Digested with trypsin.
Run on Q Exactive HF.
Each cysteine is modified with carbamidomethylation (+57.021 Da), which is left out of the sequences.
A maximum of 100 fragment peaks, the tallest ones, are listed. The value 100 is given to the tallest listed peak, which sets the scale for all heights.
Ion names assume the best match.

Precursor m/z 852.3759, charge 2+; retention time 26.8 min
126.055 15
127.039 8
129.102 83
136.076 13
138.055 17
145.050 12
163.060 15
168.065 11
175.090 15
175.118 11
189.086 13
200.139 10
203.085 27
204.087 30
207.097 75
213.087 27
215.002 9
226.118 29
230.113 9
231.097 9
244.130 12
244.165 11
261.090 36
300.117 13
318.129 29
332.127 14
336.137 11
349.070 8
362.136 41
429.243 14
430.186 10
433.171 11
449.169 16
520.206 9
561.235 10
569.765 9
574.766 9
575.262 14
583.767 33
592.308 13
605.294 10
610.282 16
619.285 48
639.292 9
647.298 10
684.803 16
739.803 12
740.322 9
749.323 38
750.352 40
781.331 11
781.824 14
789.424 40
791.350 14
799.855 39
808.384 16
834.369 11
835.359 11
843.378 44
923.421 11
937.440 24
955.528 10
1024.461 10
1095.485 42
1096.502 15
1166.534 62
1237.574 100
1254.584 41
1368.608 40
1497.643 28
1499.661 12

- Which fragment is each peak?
  1237.574 is b12; 207.097 is y2; 1166.534 is b11; 619.285 is b12++; 843.378 is p-H2O++; 1095.485 is b10; 362.136 is internal MET; 1368.608 is b13; 799.855 is b15++; 749.323 is b14++; 261.090 is internal ME; 583.767 is b11++; 226.118 is b2-H2O; 318.129 is y3-H2O; 1497.643 is b14; 203.085 is internal AM; 213.087 is internal ET-H2O; 937.440 is b8; 449.169 is y4-H2O; 684.803 is b13++; 610.282 is b12-H2O++; 808.384 is b7; 175.090 is internal AM-CO; 791.350 is b7-NH3; 575.262 is b11-NH3++; 429.243 is b4; 332.127 is internal AME; 189.086 is y2-H2O; 592.308 is b5; 136.076 is immonium Y; 244.130 is b2; 336.137 is y3; 433.171 is internal AMET; 1024.461 is b9; 574.766 is b11-H2O++; 740.322 is b14-H2O++; 231.097 is internal ET; 520.206 is y5-H2O; 230.113 is internal SAA

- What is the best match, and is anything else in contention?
  1. DKGKYSEESAAAMETS (prob. 0.98)

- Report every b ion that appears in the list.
  b2, b4, b5, b7, b8, b9, b10, b11, b12, b13, b14 and b15.

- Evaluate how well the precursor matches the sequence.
  From the calculated m/z, 852.3751, an error of +1.0 ppm follows.